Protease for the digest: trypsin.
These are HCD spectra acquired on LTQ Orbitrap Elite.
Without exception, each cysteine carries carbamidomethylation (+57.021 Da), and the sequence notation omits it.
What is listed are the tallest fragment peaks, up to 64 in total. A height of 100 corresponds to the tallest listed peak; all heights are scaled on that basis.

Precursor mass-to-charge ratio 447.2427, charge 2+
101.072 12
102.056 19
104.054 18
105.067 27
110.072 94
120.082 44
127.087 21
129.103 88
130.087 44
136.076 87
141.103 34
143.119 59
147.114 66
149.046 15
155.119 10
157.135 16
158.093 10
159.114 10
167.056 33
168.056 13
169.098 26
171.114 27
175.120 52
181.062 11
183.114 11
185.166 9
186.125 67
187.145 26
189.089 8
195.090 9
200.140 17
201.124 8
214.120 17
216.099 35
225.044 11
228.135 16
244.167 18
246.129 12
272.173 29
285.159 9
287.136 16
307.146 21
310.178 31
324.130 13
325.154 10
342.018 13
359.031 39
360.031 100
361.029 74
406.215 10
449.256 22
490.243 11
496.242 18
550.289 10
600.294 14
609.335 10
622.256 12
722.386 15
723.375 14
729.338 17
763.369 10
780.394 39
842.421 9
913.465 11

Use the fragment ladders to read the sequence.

At charge 2+, a precursor m/z of 447.2427 gives a neutral mass of 892.471 Da.

Reading from the C-terminal end, the y series starts at water plus a proton (19.018):
y1 147.114: +128.096 = K
y2 310.178: +163.064 = Y
y? 496.242: +186.064 = possibly W, or A + D, or E + G (order not shown)
y? 609.335: +113.093 = L/I
y? 723.375: +114.040 = N
y? 780.394: +57.019 = G
What remains between the final y ion and the whole peptide (MH+)? 113.08 = L/I

b ions read from the N-terminal end; the starting point is a proton (1.007):
b2 171.114: +170.107 = possibly A + V, or G + L/I (order not shown)
b3 285.159: +114.045 = N

Sequence with mass gaps: LGNL{186.064}YK. I and L are not distinguished.

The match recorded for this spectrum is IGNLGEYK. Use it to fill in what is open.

186.064 = GE (calculated 186.064)
Total: 892.465 Da calculated, 892.471 Da from the precursor.

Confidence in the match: 99%
Assigned peaks:
- 129.103: y1-H2O
- 136.076: immonium Y
- 147.114: y1
- 143.119: a2
- 130.087: y1-NH3
- 780.394: y7
- 310.178: y2
- 171.114: b2
- 102.056: immonium E
- 496.242: y4
- 723.375: y6
- 609.335: y5
- 763.369: y7-NH3
- 285.159: b3
Probable second peptide in the scan: NVSQAIEGHVCK, charge 3, m/z 447.89; its peaks: b2 214.120, y2 307.146, y3 406.215, y5 600.294, y6 729.338, y7 842.421, y8 913.465